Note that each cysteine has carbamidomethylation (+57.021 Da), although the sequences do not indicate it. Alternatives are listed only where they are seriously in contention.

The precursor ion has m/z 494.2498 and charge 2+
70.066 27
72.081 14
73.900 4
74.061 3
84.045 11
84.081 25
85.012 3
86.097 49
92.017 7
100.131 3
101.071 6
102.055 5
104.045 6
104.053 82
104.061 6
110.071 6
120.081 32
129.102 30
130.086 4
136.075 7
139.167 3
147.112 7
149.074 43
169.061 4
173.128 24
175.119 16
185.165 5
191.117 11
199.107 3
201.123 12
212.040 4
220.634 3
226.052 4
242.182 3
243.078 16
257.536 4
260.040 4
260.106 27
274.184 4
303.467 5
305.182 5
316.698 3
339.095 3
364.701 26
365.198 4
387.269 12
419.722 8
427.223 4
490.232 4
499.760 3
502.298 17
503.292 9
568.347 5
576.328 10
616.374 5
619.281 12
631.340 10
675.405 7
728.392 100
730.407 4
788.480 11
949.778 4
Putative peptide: MQPEDIVR
Reliability: very high, 99%
Alternative assignments: n/a
Theoretical neutral mass: 986.4855 Da
Backbone bonds with an ion: 6 of 7
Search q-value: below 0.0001
Precursor neutral mass: 986.485 Da
Residues whose order the peaks leave open: M1-Q2
Fragment assignments: {"175.119": "y(1)", "274.184": "y(2)", "387.269": "y(3)", "502.298": "y(4)", "631.340": "y(5)", "728.392": "y(6)", "364.701": "y(6) 2+", "260.106": "b(2)", "419.722": "y(7)-H2O 2+", "243.078": "b(2)-NH3", "70.066": "imm(P)", "72.081": "imm(V)", "84.045": "imm(E-H2O)", "86.097": "imm(L/I)", "101.071": "imm(Q)", "102.055": "imm(E)", "104.053": "imm(M)"}

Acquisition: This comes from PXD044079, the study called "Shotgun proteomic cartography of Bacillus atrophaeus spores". Organism of origin: Bacillus atrophaeus ATCC 9372. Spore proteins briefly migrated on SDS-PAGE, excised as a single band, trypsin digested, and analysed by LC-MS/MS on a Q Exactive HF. Conditions of this sample: strain: ATCC 9372; material: spores; extract: SDS-PAGE single band, trypsin digest. The peptides come from proteins digested with trypsin. Spectrometer: Q Exactive HF.